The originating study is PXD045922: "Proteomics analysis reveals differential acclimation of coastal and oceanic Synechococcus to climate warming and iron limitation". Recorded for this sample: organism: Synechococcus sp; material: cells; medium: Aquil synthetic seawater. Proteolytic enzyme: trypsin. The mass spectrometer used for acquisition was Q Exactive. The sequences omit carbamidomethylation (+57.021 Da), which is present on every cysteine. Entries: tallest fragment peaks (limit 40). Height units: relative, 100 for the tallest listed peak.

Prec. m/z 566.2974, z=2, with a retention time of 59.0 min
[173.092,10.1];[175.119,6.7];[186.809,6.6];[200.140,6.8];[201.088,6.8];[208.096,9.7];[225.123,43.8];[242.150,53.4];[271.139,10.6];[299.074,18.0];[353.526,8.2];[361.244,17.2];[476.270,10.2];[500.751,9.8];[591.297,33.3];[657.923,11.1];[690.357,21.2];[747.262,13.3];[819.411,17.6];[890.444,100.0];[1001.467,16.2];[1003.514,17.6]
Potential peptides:
- LQAEVDDTIK, probability 99%
PTMs: none; Elemental formula: C48H82N12O19; Theoretical neutral mass: 1130.5819 Da; Mass error: -1.5 ppm; Share of listed intensity explained: 67%; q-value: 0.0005; Order not fixed by the main ion series: L1-Q2, E4-V5, T8-K10
What each peak is:
* 173.092 = internal-AE-CO
* 201.088 = internal-AE
* 225.123 = b2-NH3
* 242.150 = b2
* 361.244 = y3
* 476.270 = y4
* 500.751 = y9-H2O 2+
* 591.297 = y5
* 819.411 = y7
* 890.444 = y8